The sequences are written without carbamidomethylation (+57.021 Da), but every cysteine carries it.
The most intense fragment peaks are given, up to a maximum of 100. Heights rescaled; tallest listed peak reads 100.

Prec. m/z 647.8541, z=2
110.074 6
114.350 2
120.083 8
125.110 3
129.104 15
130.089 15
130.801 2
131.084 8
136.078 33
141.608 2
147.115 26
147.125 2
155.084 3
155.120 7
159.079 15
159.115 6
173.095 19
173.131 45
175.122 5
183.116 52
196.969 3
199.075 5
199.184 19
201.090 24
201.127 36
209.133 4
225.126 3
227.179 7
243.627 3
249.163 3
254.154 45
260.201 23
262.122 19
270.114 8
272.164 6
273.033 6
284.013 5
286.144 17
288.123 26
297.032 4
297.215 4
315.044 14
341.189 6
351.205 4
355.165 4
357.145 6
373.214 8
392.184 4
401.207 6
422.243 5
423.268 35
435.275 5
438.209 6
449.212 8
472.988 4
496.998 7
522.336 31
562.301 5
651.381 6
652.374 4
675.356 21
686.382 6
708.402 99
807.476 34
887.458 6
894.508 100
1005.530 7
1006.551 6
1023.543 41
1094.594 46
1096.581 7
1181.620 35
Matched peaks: y1 +K (147.115); y2 +I (260.201); y3 +Y (423.268); y4 +V (522.336); y5 +E (651.381); y6 +G (708.402); y7 +V (807.476); y8 +S (894.508); y9 +E (1023.543); y10 +A (1094.594); y11 +S (1181.620); b2 +LS (201.127); b3 +A (272.164); b4 +E (401.207); y1-H2O (129.104); y1-NH3 (130.089); y9-H2O (1005.530); b2-H2O (183.116); b3-H2O (254.154); a2 (173.131); a4 (373.214); internal SA-CO (131.084); internal SA (159.079); internal AE-CO (173.095); internal AE (201.090); internal SAE-H2O (270.114); internal VGE (286.144); internal SAE (288.123); internal EVY (392.184); internal GEVY (449.212); Y immonium (136.078)
Likeliest peptide: LSAESVGEVYIK [0.99]
Calculated monoisotopic mass: 1293.6816 Da; Error: +9.3 ppm; Matched intensity: 78%; Backbone bonds with an ion: 11 of 11; Organism: Homo sapiens; Stretches of unproven order: none

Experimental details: Organism of origin: Homo sapiens. Dissociation method: HCD.